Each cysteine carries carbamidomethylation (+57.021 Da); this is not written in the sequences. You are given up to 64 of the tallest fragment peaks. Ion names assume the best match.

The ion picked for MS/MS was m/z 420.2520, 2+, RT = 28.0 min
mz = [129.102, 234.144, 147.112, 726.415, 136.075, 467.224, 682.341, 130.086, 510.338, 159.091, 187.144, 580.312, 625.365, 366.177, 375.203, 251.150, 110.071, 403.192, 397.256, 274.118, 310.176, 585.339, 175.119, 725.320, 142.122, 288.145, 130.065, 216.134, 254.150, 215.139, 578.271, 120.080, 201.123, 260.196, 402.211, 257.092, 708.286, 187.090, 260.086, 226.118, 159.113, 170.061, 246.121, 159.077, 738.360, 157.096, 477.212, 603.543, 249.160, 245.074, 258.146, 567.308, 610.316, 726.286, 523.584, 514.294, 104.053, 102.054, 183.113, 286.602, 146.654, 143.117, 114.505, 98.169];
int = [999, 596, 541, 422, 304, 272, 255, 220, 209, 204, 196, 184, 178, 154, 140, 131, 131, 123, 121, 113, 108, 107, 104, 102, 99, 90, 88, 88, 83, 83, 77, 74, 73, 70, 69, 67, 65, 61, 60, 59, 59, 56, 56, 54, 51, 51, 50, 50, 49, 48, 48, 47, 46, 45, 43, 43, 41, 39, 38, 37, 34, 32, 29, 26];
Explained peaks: y_1+ +K (147.112) | y_2+ +I (260.196) | y_3+ +H (397.256) | y_4+ +I (510.338) | y_5+ +D (625.365) | y_6+ +T (726.415) | b_2+ +IT (215.139) | b_5+ +DIH (580.312) | y_1-H2O+ (129.102) | y_1-NH3+ (130.086) | a_2+ (187.144) | internal-DIH (366.177) | internal-TDIH (467.224) | imm. H (110.071)
Candidate: ITDIHIK
Assignment confidence: confident
Chemical formula: C38H66N10O11
Matched intensity: 46%
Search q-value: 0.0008

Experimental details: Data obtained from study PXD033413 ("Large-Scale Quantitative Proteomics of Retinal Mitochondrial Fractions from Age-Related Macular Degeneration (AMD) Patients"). Biological source: Homo sapiens. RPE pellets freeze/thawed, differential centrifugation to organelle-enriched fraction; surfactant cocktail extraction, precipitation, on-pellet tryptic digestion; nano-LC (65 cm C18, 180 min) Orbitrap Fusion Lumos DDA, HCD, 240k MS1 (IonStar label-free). Sample details: material: retinal pigment epithelium, organelle-enriched fraction; clinical group: no AMD (Minnesota Grading System stage 1). The digestion used trypsin. Instrument for these spectra: Orbitrap Fusion Lumos.